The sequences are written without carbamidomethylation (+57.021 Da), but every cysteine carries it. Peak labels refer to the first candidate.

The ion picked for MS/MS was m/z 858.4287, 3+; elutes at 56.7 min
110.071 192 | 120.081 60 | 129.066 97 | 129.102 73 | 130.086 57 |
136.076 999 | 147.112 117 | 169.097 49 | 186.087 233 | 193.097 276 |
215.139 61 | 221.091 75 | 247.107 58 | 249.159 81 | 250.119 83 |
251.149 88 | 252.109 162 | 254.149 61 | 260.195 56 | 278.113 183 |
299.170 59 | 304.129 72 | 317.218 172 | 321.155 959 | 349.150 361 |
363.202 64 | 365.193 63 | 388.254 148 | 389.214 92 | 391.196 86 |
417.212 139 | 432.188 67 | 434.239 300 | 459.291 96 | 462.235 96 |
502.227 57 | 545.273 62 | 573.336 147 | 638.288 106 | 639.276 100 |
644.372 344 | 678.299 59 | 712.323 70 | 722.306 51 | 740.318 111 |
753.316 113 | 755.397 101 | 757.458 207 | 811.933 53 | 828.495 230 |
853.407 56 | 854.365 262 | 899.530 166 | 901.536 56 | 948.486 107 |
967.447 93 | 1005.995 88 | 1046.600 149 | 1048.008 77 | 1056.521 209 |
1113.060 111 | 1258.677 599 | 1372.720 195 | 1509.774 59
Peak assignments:
m/z 147.112: y1
m/z 260.195: y2
m/z 317.218: y3
m/z 388.254: y4
m/z 459.291: y5
m/z 573.336: y6
m/z 644.372: y7
m/z 757.458: y8
m/z 828.495: y9
m/z 899.530: y10
m/z 1046.600: y11
m/z 1258.677: y13
m/z 1372.720: y14
m/z 1509.774: y15
m/z 755.397: y15^2
m/z 811.933: y16^2
m/z 948.486: y19^2
m/z 1005.995: y20^2
m/z 1056.521: y21^2
m/z 1113.060: y22^2
m/z 129.066: b2
m/z 186.087: b3
m/z 349.150: b4
m/z 462.235: b5
m/z 129.102: y1-18
m/z 130.086: y1-17
m/z 1048.008: y21-17^2
m/z 545.273: b6-18
m/z 321.155: a4
m/z 434.239: a5
m/z 193.097: int(GY-28)
m/z 215.139: int(LT)
m/z 221.091: int(GY)
m/z 251.149: int(LH)
m/z 252.109: int(HN)
m/z 278.113: int(GGY)
m/z 299.170: int(IAN)
m/z 365.193: int(LHN)
m/z 391.196: int(GGYL)
m/z 502.227: int(PDFAA)
m/z 110.071: immonium H
m/z 120.081: immonium F
m/z 136.076: immonium Y
ID: AGGYLTDGTDLHNPDFAAIANAAGIK (near certain)
Precursor error: +3.3 ppm
Explained intensity: 81%
Backbone bonds with an ion: 21 of 25
Order not fixed by the main ion series: A1-G2, G8-D10, P14-D15

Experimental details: Enzyme used for proteolysis: trypsin. The instrument was Q Exactive, and the fragmentation method was HCD.